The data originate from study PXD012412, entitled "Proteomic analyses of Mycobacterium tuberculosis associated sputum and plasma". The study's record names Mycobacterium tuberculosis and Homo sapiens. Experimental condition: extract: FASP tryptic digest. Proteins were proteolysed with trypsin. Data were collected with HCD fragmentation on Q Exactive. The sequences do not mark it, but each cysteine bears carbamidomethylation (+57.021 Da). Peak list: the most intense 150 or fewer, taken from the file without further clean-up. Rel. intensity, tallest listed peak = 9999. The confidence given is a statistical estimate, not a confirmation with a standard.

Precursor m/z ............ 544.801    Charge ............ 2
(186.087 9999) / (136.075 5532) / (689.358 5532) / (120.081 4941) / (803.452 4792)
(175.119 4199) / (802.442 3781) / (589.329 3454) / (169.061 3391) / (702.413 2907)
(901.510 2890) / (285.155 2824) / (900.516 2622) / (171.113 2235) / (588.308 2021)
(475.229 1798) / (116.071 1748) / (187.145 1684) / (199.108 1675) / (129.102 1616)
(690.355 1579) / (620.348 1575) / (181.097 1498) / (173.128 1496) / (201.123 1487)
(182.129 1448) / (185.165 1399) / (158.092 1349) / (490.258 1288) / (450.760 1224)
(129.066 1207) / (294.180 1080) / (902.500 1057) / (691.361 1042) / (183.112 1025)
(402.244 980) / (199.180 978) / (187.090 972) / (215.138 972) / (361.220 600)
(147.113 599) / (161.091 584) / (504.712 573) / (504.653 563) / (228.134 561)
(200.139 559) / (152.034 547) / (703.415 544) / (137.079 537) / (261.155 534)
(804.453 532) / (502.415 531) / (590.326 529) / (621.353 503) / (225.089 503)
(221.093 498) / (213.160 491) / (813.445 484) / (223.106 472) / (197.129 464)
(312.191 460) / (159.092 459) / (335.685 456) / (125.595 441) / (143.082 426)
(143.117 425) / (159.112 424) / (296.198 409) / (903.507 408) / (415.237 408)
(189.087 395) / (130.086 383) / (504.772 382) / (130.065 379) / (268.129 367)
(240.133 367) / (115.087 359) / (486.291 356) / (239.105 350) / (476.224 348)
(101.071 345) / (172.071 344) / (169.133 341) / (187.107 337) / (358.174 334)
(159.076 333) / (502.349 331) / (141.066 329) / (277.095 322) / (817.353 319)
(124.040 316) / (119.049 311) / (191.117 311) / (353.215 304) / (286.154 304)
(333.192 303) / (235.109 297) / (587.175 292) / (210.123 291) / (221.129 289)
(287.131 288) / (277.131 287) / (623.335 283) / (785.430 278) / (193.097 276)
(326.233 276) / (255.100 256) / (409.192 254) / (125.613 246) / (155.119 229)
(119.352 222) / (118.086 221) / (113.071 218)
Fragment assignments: 158.09 y1-NH3 | 161.09 a2 | 175.12 y1 | 189.09 b2 | 268.13 b3-H2O | 294.18 internal PTL-H2O | 312.19 internal PTL | 361.22 y3 | 450.76 y8 2+ | 490.26 y4 | 589.33 y5 | 702.41 y6 | 703.42 y6 isotope | 803.45 y7 | 804.45 y7 isotope | 900.52 y8
Ranked matches:
1) STPTLVEVSR (very high)
Formula: C46H81N13O17
Explained intensity: 22%
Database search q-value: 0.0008
Measured neutral mass: 1087.587 Da
Specificity: one end was not made by the enzyme